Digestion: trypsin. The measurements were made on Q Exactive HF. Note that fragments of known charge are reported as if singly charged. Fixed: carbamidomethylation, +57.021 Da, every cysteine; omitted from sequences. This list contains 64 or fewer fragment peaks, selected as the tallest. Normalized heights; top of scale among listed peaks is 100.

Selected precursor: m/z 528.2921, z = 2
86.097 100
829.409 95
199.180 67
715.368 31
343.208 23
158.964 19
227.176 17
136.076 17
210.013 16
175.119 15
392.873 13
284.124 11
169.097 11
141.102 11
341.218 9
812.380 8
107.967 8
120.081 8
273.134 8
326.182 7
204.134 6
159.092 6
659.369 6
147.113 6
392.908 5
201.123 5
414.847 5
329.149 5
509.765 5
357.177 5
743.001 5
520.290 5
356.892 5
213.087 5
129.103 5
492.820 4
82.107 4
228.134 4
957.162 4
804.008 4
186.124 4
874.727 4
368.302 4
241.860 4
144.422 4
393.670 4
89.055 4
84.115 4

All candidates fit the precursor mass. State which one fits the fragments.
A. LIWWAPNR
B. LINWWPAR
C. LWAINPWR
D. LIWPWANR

Candidate B: LINWWPAR.

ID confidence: highly likely
Peaks accounted for: 86.097: immonium L/I, 141.102: internal PA-28, 159.092: immonium W, 169.097: internal PA, 175.119: y1, 199.180: a2, 227.176: b2, 228.134: internal IN, 326.182: y3-17, 341.218: b3, 343.208: y3, 715.368: y5, 812.380: y6-17, 829.409: y6